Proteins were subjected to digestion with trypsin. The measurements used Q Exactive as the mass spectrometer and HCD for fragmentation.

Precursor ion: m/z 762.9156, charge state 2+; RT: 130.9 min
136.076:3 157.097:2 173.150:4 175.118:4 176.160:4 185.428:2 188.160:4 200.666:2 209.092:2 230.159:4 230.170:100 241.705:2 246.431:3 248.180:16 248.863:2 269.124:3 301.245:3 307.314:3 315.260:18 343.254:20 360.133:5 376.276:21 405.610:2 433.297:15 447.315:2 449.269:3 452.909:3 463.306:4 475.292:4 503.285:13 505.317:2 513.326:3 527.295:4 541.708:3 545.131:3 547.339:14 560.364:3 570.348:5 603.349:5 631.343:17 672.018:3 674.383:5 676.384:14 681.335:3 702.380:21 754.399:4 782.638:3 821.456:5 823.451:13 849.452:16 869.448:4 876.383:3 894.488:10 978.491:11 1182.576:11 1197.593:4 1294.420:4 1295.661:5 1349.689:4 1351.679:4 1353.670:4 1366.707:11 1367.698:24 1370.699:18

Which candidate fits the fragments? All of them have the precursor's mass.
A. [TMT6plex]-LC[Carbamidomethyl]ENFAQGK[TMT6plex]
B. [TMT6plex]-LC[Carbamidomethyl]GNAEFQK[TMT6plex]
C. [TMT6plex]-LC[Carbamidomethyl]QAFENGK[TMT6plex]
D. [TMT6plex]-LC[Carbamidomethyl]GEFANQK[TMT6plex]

[TMT6plex]-LC[Carbamidomethyl]QAFENGK[TMT6plex], listed as C.

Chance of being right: 0.99
Fragment assignments: 376.28: y1, 433.30: y2, 547.34: y3, 676.38: y4, 823.45: y5, 894.49: y6, 1182.58: y8, 343.25: b1, 503.29: b2, 631.34: b3, 702.38: b4, 849.45: b5, 978.49: b6, 315.26: a1, 475.29: a2, 603.35: a3, 674.38: a4, 821.46: a5, 754.40: prec-NH3 2+, 360.13: int. C[Carbamidomethyl]QA, 230.17: whole tag